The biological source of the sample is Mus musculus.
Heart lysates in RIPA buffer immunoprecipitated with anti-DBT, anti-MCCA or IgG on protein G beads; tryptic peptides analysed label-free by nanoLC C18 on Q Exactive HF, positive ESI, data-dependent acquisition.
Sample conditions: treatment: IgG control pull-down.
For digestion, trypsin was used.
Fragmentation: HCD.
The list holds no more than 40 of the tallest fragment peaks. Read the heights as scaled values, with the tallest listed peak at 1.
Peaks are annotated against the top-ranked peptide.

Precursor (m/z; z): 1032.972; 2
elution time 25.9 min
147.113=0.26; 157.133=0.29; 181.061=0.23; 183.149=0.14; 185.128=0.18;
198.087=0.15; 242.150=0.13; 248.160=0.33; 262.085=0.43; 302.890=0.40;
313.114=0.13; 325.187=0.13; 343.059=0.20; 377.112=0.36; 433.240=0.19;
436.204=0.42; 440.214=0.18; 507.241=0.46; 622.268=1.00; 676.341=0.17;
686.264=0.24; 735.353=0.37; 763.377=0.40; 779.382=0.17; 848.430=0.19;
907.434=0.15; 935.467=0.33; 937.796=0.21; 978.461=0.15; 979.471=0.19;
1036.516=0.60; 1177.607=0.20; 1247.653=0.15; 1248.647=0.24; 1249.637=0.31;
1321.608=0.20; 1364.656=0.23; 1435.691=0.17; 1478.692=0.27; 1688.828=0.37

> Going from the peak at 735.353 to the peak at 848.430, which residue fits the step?
The peaks are 113.077 apart, matching leucine or isoleucine (L/I) with residue mass 113.084.

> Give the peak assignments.
147.113: y(1); 436.204: y(4); 507.241: y(5); 622.268: y(6); 735.353: y(7); 848.430: y(8); 935.467: y(9); 1036.516: y(10); 1249.637: y(12); 1364.656: y(13); 1478.692: y(14); 1688.828: y(16); 262.085: b(2); 377.112: b(3); 198.087: b(2)-CH4SO; 313.114: b(3)-CH4SO; 325.187: internal PLN; 440.214: internal DPLN

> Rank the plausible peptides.
NM(ox)DPLNDNVTSLLN(deam)ASSDK (confident, 99%)

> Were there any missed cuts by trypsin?
No missed sites.

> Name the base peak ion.
Peak at m/z 622.268, assigned y(6): the last 6 residues (NASSDK), charge 1+.

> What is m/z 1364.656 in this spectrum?
What appears at m/z 1364.656 is y(13), namely the last 13 residues (DNVTSLLNASSDK), charge 1+.